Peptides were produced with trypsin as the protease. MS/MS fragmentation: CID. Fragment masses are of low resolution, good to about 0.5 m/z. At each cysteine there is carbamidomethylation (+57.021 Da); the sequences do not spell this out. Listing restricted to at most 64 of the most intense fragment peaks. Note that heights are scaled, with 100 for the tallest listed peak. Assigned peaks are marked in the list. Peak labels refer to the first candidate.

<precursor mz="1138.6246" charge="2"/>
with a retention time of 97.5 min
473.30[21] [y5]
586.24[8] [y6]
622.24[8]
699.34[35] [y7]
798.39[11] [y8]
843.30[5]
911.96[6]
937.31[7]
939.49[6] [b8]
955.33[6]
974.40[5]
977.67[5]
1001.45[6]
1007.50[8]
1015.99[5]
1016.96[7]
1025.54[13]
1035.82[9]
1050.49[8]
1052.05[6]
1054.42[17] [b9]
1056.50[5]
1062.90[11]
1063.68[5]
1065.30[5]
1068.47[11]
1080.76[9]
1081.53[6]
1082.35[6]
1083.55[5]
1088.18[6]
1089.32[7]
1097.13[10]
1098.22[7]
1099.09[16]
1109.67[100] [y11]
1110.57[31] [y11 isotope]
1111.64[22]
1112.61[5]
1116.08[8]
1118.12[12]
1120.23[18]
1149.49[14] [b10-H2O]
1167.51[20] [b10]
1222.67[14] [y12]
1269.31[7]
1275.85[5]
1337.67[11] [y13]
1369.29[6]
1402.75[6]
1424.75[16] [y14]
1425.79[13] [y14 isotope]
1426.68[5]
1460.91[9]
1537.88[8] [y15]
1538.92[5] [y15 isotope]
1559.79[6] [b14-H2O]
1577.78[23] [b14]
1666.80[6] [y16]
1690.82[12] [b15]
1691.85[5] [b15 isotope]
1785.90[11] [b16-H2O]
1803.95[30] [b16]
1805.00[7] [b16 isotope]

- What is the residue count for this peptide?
  It has 21 residues.

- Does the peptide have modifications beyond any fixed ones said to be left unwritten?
  No, there is none to report.

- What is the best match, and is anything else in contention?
  * LVSYFELSDLPTLVLIGPDGK (high)

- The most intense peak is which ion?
  The signal at m/z 1109.67 corresponds to y11, namely the last 11 residues (PTLVLIGPDGK), charge 1+.

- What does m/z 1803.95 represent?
  The signal at m/z 1803.95 corresponds to b16, namely the first 16 residues (LVSYFELSDLPTLVLI), charge 1+.